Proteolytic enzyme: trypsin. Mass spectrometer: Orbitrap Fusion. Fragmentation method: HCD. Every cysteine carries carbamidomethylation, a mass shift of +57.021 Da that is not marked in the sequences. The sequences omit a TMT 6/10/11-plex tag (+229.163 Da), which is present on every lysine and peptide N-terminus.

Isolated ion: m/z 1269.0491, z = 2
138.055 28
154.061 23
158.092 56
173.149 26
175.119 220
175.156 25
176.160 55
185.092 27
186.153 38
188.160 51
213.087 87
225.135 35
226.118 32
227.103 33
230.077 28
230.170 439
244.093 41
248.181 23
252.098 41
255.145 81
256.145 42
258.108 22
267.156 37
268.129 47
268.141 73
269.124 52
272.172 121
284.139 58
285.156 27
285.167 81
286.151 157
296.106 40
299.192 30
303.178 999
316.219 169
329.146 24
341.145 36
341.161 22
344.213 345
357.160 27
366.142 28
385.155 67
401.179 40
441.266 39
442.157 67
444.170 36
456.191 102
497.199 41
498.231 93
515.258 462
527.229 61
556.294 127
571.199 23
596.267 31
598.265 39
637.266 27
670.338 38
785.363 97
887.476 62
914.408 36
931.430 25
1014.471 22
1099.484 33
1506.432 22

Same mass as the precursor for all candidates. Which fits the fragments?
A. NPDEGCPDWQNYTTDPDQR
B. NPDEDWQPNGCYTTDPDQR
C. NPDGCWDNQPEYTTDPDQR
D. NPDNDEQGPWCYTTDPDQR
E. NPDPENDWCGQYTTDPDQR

Selected: D, NPDNDEQGPWCYTTDPDQR.

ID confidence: confident, 99%
Fragment annotation: 158.09 = y1-NH3, 175.12 = y1, 185.09 = int PD-CO, 213.09 = int PD, 230.08 = int DN, 230.17 = whole tag, 244.09 = int DQ, 256.15 = int PW-CO, 258.11 = int EQ, 284.14 = int PW, 285.17 = y2-H2O, 286.15 = y2-NH3, 303.18 = y2, 316.22 = a1, 341.15 = int PDQ, 341.16 = int GPW, 344.21 = b1, 401.18 = y3-NH3, 441.27 = b2, 442.16 = int PDND, 444.17 = int PWC, 498.23 = y4-NH3, 515.26 = y4, 556.29 = b3, 571.20 = int PDNDE, 670.34 = b4, 785.36 = b5, 914.41 = b6, 1099.48 = b8